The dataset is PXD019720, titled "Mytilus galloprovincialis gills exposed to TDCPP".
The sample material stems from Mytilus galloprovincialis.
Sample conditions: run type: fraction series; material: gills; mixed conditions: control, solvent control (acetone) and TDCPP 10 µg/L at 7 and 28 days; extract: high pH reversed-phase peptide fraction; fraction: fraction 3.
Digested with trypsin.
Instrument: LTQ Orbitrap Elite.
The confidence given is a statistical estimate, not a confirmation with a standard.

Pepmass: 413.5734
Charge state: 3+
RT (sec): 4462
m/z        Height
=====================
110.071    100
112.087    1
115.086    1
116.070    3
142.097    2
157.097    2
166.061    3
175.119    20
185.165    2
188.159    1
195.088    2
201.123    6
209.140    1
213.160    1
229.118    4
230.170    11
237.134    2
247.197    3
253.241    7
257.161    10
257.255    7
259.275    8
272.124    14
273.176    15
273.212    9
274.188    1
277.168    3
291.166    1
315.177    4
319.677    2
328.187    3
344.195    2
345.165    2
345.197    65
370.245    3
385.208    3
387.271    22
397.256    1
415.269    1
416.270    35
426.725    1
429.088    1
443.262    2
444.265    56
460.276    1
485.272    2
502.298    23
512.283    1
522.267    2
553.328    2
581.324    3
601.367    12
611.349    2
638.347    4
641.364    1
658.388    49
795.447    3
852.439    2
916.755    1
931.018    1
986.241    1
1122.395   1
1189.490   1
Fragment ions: 110.07 is Imm-H; 345.20 is b1; 444.27 is b2; 658.39 is y6; 416.27 is a2; 502.30 is y4; 387.27 is y3; 175.12 is y1; 272.12 is int(GVD); 601.37 is y5; 230.17 is whole tag; 257.16 is y2-NH3; 201.12 is int(DL-CO); 638.35 is b4; 229.12 is int(DL); 795.45 is y7; 581.32 is b3; 370.25 is y3-NH3; 385.21 is int(GVDL); 328.19 is int(VDL); 157.10 is int(GV); 185.17 is int(LV-CO); 485.27 is y4-NH3; 195.09 is int(HG); 237.13 is int(VH); 319.68 is b4++; 852.44 is b6; 553.33 is a3; 426.73 is b6++; 213.16 is int(LV); 209.14 is int(VH-CO); 274.19 is y2; 641.36 is y6-NH3; 291.17 is b3++; 112.09 is Imm-R-NH3
Proposed peptide: [TMT6plex]-DVHGVDLVR
Estimated probability: 99%
Modifications: a TMT 6/10/11-plex tag on the N-terminus; Formula: C51[13C]4H92N15[15N]O16; Intensity explained: 84%; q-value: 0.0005; Observed mass: 1237.698 Da